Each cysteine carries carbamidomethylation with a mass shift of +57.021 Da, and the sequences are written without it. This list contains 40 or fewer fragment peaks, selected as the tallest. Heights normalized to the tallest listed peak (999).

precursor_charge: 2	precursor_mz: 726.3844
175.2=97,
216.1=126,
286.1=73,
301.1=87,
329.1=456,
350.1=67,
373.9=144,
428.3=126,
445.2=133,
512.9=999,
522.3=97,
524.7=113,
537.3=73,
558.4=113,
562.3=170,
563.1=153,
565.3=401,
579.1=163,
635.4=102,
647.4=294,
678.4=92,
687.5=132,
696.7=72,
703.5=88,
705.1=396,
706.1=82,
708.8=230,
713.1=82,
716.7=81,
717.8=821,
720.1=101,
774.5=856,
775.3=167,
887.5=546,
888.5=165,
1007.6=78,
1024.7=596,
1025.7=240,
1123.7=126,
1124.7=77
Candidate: (+43.01)-DGLVHISELAAQR, probability 85%
Modifications: carbamylation on the N-terminus
Calculated mass: 1450.7528 Da
Precursor error: +1.0 ppm
Matched intensity: 77%
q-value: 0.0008
Organism: Methylorubrum extorquens
Measured neutral mass: 1450.754 Da
Order taken from the database: A10-Q12
Assignments:
  175.2 y1
  216.1 b2
  286.1 y2-NH3
  301.1 a3
  329.1 b3
  428.3 b4
  445.2 y4
  512.9 y9++
  537.3 a5
  558.4 y5
  562.3 y10++
  565.3 b5
  647.4 y12++
  678.4 b6
  687.5 y6
  717.8 parent-H2O++
  774.5 y7
  775.3 y7 isotope
  887.5 y8
  888.5 y8 isotope
  1024.7 y9
  1025.7 y9 isotope
  1123.7 y10
  1124.7 y10 isotope

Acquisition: Taxonomy: Methylorubrum extorquens PA1. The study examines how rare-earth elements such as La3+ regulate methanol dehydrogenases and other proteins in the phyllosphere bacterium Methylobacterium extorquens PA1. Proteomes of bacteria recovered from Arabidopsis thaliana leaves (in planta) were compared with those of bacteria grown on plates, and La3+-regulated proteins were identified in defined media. Experimental condition: strain: PA1; material: bacterial cells; setting: in planta (Arabidopsis thaliana phyllosphere). Protein cleavage by trypsin. Mass spectrometer: Orbitrap Fusion. Fragmentation method: HCD. Fragment tolerance: 0.5 m/z.